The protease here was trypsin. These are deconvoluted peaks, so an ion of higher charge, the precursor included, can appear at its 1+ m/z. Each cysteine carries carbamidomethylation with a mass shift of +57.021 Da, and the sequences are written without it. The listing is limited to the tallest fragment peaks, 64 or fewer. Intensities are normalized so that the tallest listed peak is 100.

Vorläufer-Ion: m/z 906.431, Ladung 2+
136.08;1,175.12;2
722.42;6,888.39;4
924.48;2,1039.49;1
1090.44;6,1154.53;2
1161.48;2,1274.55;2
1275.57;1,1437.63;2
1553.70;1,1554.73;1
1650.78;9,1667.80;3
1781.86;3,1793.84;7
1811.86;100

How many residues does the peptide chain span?
It contains 16 residues.

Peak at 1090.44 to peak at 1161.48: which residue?
The residue mass of alanine (A) is 71.04, which matches the gap of 71.04.

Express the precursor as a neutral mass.
Multiplying (m/z − 1.00728) by 2 gives a neutral mass of 1810.847 Da.

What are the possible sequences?
GSPPYRDDSDAIYISR
ID confidence: 99%

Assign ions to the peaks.
- y1+, 175.12
- y6+, 722.42
- y8+, 924.48
- y9+, 1039.49
- y10+, 1154.53
- y14+, 1667.80
- b8+, 888.39
- b10+, 1090.44
- b11+, 1161.48
- b12+, 1274.55
- b13+, 1437.63
- y13-NH3+, 1553.70
- y14-NH3+, 1650.78
- precursor+, 1811.86
- imm. Y, 136.08

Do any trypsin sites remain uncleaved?
The count is 1, after R6.

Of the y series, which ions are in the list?
y1, y6, y8, y9, y10 and y14.